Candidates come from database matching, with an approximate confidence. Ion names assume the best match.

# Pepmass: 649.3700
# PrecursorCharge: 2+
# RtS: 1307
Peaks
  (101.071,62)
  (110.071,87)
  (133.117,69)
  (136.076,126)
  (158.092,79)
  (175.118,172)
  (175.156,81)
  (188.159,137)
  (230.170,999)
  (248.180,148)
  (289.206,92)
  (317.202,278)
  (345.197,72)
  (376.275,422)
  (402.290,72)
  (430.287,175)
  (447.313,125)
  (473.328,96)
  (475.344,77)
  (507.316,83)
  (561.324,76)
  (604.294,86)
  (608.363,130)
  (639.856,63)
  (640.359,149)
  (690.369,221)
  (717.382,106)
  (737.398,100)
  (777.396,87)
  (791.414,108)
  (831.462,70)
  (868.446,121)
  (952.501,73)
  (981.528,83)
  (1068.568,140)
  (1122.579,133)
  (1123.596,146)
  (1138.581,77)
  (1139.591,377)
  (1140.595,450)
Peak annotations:
230.170	cleaved tag
289.206	a1
317.202	b1
376.275	y1
402.290	a2
430.287	b2
507.316	y2
561.324	b3
608.363	y3
640.359	prec-H2O++
690.369	b4
791.414	b5
868.446	y5
981.528	y6
Ranked matches:
1. (tmt)-SLMETMK(tmt) (90%)
Mods: a TMT 6/10/11-plex tag on the N-terminus and a TMT 6/10/11-plex tag on K7
Chemical formula: C50[13C]8H102N10[15N]2O16S2
Theoretical neutral mass: 1296.7187 Da
Explained intensity: 48%
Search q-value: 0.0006

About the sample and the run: The sample is from Gallus gallus. The study examines how reticuloendotheliosis virus infection changes the proteome of the chicken bursa of Fabricius over time. Uninfected control chickens were compared with chickens 7, 14, 21 and 28 days after intraperitoneal infection, three chickens per group, using TMT labelling with all groups pooled in each multiplexed set. Recorded for this sample: strain: specific-pathogen-free chicken; material: bursa of Fabricius; fraction: 5. Digestion of the proteins employed trypsin. These are HCD spectra acquired on Q Exactive Plus.